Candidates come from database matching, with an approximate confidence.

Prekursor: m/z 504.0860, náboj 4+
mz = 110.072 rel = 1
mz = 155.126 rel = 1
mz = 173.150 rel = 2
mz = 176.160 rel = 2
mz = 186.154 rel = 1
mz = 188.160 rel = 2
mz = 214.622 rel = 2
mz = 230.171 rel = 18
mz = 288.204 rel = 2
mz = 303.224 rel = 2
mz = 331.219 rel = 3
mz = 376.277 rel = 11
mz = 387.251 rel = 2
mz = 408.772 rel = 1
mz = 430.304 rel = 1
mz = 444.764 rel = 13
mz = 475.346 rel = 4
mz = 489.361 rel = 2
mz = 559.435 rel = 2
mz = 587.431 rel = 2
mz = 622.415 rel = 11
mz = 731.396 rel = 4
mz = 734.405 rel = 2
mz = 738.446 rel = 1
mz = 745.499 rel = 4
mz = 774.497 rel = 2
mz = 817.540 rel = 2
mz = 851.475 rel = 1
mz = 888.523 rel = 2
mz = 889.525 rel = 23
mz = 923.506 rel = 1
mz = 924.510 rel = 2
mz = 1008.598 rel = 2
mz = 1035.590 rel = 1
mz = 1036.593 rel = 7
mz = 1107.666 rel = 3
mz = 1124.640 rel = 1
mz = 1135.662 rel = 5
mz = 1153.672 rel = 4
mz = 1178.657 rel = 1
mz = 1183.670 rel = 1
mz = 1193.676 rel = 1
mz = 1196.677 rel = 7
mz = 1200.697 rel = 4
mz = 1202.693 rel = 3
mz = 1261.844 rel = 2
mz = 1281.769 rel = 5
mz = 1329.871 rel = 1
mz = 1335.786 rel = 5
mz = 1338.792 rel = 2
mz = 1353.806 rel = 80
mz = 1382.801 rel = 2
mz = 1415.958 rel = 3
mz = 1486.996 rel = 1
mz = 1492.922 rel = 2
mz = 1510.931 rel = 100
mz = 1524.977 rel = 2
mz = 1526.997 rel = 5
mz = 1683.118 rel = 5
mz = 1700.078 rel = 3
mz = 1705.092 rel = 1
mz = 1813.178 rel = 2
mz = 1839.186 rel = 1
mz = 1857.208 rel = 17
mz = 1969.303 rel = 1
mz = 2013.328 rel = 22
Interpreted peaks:
376.277 → y1 +K(tmt)
489.361 → y2 +L
1415.958 → y6
1486.996 → y7 +A
1683.118 → y9 +PV
331.219 → b1 +(tmt)-T
1524.977 → b8
303.224 → a1
2013.328 → precursor
230.171 → cleaved tag
Peptide candidates:
#1 (tmt)-TPVAPK(tmt)K(tmt)DLK(tmt)	0.90
Error: -1.0 ppm | Intensity explained: 16% | From protein: Bromodomain-containing protein 4 (BRD4, O60885) | Measured neutral mass: 2012.315 Da | Stretches of unproven order: P2-V3, P5-D8

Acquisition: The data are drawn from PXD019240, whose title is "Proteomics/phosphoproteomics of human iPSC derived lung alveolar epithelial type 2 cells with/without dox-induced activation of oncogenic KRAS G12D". The origin of the sample is Homo sapiens. Experimental condition: strain: iPSC line with NKX2-1 GFP and SFTPC tdTomato reporters; material: iPSC-derived alveolar epithelial type 2 cells; genotype: doxycycline-inducible KRAS G12D in AAVS1; extract: whole proteome; tmt mix: doxycycline vs vehicle. Digested with trypsin. What were the spectra measured on? Q Exactive HF-X. The peak lists were processed by MaxQuant, which moves fragments of known charge to their 1+ m/z.